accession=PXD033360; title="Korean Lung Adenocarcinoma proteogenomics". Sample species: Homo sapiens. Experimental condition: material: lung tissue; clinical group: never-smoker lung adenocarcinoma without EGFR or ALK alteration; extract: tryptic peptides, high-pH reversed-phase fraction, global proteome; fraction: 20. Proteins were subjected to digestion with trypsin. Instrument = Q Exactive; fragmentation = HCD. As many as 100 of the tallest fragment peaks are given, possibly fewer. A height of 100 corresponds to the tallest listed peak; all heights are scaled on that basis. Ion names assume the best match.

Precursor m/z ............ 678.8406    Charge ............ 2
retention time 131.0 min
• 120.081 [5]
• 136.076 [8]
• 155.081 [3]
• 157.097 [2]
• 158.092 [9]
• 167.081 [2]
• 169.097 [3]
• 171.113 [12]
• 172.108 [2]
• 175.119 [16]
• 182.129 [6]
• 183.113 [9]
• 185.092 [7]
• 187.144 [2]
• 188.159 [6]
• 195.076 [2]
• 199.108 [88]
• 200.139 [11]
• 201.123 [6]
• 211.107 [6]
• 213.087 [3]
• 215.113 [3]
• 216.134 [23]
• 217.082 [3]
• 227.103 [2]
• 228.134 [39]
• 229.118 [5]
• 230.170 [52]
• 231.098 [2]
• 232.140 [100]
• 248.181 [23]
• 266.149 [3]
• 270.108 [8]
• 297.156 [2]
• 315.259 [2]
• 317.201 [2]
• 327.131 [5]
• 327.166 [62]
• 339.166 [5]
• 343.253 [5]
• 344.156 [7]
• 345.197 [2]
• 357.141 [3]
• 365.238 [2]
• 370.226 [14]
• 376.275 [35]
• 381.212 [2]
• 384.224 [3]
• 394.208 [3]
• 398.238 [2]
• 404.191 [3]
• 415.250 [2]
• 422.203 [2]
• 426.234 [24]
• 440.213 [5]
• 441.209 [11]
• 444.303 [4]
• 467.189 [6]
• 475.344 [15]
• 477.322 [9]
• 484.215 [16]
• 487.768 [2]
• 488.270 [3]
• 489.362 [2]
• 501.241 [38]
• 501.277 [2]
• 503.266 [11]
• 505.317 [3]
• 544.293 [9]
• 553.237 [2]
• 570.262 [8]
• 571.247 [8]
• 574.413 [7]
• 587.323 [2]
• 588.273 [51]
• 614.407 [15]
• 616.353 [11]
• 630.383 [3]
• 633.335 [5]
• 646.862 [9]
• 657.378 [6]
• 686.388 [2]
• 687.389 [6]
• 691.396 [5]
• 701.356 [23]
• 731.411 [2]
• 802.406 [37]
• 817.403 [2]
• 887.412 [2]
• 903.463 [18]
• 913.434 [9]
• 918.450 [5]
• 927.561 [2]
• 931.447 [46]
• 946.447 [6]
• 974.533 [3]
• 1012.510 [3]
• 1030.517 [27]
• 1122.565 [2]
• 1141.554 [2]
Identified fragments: 175.119 -> y1 +R, 232.140 -> y2 +G, 404.191 -> y4 +GD, 501.241 -> y5 +P, 588.273 -> y6 +S, 701.356 -> y7 +I, 802.406 -> y8 +T, 931.447 -> y9 +E, 1030.517 -> y10 +V, 199.108 -> b2 +[Acetyl]-GV, 327.166 -> b3 +Q, 426.234 -> b4 +V, 158.092 -> y1-17, 215.113 -> y2-17, 484.215 -> y5-17, 570.262 -> y6-18, 571.247 -> y6-17, 913.434 -> y9-18, 1012.510 -> y10-18, 1141.554 -> y11-17, 171.113 -> a2, 398.238 -> a4, 155.081 -> internal-PG, 157.097 -> internal-SP-28, 167.081 -> internal-SP-18, 183.113 -> internal-IS-18, 185.092 -> internal-SP, 200.139 -> internal-VQ-28, 201.123 -> internal-IS, 211.107 -> internal-VE-18, 213.087 -> internal-ET-18, 228.134 -> internal-VQ, 229.118 -> internal-VE, 231.098 -> internal-ET, 270.108 -> internal-PGD, 327.131 -> internal-PGDG, 357.141 -> internal-SPGD
Sequence: [Acetyl]-GVQVETISPGDGR (prob. 99%)
Chemical formula: C56H93N17O22 | Monoisotopic mass: 1355.6681 Da | Error: -1.1 ppm | Cleavages seen: 10 of 12 | Source protein: Peptidyl-prolyl cis-trans isomerase FKBP1A (FKBP1A, P62942) | Residues: 2-14 | Organism: Homo sapiens